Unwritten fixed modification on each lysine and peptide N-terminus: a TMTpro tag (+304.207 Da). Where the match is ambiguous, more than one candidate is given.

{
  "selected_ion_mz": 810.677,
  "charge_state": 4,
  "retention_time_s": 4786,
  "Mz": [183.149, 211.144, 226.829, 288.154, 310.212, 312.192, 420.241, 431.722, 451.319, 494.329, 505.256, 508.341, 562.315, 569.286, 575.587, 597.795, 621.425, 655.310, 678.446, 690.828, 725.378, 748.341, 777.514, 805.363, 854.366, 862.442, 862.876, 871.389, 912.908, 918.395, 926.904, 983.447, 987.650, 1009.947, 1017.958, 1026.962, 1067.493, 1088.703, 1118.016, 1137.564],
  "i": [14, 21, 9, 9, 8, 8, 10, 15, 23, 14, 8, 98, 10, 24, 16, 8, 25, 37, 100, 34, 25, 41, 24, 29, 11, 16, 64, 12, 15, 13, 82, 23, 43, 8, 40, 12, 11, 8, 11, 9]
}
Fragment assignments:
451.319 → y1
508.341 → y2
621.425 → y3
678.446 → y4
777.514 → y5
987.650 → y7
494.329 → y7++
1088.703 → y8
420.241 → b1
562.315 → b3
725.378 → b4
862.442 → b5
431.722 → b5++
505.256 → b6++
1137.564 → b7
569.286 → b7++
597.795 → b8++
655.310 → b9++
690.828 → b10++
748.341 → b11++
805.363 → b12++
862.876 → b13++
926.904 → b14++
983.447 → b15++
1026.962 → b16++
854.366 → b13-NH3++
918.395 → b14-NH3++
1017.958 → b16-H2O++
1067.493 → b17-H2O++
1118.016 → b18-H2O++
183.149 → internal PL-CO
211.144 → internal PL
288.154 → internal SVT
310.212 → internal PLV
312.192 → internal TPL
Proposed sequence: DAAYHFQGDADNDQLSVTPLVGLGK
Probability: 99%
Mods: only the fixed ones
Formula: C131[13C]14H225N33[15N]4O46
Theoretical neutral mass: 3238.6756 Da
Backbone bonds with an ion: 22 of 24
Stretches of unproven order: P19-L20

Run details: The digest was prepared with trypsin. The mass spectrometer used for acquisition was Orbitrap Fusion Lumos.